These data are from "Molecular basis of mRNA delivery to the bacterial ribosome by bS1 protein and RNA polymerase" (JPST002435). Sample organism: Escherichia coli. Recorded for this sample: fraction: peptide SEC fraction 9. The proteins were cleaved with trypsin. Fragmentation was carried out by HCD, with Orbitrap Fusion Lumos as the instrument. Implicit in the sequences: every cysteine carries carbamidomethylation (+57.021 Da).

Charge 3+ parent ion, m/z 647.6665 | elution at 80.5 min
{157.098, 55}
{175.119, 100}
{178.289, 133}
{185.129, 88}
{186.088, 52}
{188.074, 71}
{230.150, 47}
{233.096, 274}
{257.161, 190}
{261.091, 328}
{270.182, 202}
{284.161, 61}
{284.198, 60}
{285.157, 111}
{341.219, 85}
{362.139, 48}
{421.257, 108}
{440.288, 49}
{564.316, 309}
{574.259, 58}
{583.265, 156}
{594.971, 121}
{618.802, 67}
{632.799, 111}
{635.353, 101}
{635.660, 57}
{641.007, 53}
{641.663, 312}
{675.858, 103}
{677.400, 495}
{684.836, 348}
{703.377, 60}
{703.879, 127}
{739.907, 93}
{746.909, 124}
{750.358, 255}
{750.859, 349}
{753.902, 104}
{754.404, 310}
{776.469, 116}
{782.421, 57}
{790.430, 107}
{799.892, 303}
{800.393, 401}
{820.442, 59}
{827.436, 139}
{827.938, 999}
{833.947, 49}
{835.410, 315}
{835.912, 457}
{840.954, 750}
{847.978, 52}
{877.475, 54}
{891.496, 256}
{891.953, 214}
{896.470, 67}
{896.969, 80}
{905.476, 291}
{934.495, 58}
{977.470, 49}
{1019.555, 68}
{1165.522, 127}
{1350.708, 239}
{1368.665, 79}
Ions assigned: {"y14++": 840.954, "y5": 677.400, "b2": 261.091, "precursor-H2O+++": 641.663, "y4": 564.316, "y15++": 905.476, "a2": 233.096, "y7": 891.496, "y11": 1350.708, "y2-NH3": 257.161, "b10++": 583.265, "b10": 1165.522, "y6": 776.469, "b11++": 632.799, "y3": 421.257, "y13++": 790.430, "y11++": 675.858, "y1": 175.119, "y12++": 739.907, "y15-NH3++": 896.969, "y8": 1019.555, "y15-H2O++": 896.470, "b5-NH3": 574.259, "b3": 362.139, "internal TK": 230.150}
Shortlist:
  METTKPSFQDVLE(+14.02)FVR - 0.90
Modified residues: methylation on E13
Chemical formula: C87H137N21O27S
Bond coverage: 12 of 15
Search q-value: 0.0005
Protein: Pole-localizer protein TmaR (tmaR, P0A8M8)
Location: 1-16
Residues whose order the peaks leave open: P6-F8, F14-V15